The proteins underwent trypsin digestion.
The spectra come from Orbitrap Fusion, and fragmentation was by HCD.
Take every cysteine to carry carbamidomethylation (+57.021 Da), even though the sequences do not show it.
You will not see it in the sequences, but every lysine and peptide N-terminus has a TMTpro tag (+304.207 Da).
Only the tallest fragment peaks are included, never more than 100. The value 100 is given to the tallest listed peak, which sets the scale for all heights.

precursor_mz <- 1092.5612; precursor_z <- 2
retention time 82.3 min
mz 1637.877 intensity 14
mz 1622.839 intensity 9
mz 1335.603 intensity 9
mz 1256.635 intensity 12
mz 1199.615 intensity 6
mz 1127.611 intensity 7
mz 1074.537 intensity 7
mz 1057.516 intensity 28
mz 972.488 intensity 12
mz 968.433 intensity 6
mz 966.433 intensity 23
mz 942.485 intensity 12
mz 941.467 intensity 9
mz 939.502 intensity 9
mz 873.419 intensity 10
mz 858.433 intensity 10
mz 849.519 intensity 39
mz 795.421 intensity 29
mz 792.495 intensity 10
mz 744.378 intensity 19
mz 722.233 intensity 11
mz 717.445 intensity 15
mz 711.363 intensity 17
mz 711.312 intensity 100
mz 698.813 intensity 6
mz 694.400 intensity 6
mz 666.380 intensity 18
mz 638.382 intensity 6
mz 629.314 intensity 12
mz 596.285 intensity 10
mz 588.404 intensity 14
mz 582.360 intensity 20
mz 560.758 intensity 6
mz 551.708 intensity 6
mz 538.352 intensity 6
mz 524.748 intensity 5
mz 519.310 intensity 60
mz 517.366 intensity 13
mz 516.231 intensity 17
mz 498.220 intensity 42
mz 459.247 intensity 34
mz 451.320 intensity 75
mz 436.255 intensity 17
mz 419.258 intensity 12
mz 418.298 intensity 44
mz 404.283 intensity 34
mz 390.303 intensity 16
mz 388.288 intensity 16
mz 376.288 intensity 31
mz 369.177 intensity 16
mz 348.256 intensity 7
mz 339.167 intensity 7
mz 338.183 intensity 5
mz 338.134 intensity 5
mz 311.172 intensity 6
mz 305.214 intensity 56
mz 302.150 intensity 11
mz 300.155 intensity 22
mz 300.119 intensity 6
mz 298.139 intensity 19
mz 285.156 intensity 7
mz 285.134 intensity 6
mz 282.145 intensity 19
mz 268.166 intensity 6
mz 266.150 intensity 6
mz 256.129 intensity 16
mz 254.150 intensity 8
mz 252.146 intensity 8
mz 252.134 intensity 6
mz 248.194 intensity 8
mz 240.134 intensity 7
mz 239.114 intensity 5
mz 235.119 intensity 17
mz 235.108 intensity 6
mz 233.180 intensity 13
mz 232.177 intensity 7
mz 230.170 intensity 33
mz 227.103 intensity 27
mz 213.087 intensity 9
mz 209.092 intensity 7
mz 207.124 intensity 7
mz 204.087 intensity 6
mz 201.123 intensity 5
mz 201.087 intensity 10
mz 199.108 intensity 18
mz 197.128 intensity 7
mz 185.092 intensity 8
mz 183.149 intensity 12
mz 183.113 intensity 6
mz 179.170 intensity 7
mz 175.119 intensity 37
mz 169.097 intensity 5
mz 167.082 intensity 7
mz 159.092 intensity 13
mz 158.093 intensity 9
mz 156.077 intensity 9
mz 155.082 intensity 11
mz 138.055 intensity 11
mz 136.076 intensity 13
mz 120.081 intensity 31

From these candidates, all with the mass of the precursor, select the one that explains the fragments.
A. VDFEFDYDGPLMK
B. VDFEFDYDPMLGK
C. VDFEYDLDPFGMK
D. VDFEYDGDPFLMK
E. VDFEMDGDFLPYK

A - VDFEFDYDGPLMK. Matched b and y ions per candidate: 12 for A, 10 for B, 6 for C, 6 for D and 5 for E.

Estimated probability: 99%
Annotated peaks: y1+ = 451.320; b2+ = 519.310; tag ion = 305.214; y5+ = 849.519; b1+ = 404.283; imm(F) = 120.081; a1+ = 376.288; b4+ = 795.421; b6+ = 1057.516; y2+ = 582.360; b3+ = 666.380; imm(Y) = 136.076; b5+ = 942.485; y4+ = 792.495; b8+ = 1335.603; y7+ = 1127.611; internal GPL = 268.166; a3+ = 638.382